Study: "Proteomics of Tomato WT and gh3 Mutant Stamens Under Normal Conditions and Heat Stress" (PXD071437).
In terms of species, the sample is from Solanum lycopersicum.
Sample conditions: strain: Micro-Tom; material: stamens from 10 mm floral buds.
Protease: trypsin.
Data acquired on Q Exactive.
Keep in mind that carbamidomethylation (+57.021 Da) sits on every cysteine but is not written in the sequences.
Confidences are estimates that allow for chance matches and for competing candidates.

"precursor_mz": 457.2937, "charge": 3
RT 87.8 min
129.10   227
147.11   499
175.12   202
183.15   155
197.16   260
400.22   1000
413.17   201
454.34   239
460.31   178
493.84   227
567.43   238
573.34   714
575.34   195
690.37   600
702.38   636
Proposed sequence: KILVLLDDLSIK
Confidence: firm, 99%
Modified residues: none
Chemical formula: C64H116N14O18
Precursor error: +0.0 ppm
Explained intensity: 39%
Cleavages seen: 6 of 11
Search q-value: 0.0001
Protein: Dolichyl-diphosphooligosaccharide--protein glycosyltransferase 48 kDa subunit (A0A3Q7EUP1)
Protein positions: 335-346
Peak labels:
129.10   227 (y1-H2O)
147.11   499 (y1)
175.12   202 (?)
183.15   155 (?)
197.16   260 (?)
400.22   1000 (?)
413.17   201 (?)
454.34   239 (b4)
460.31   178 (y4)
493.84   227 (?)
567.43   238 (b5)
573.34   714 (?)
575.34   195 (y5)
690.37   600 (y6)
702.38   636 (?)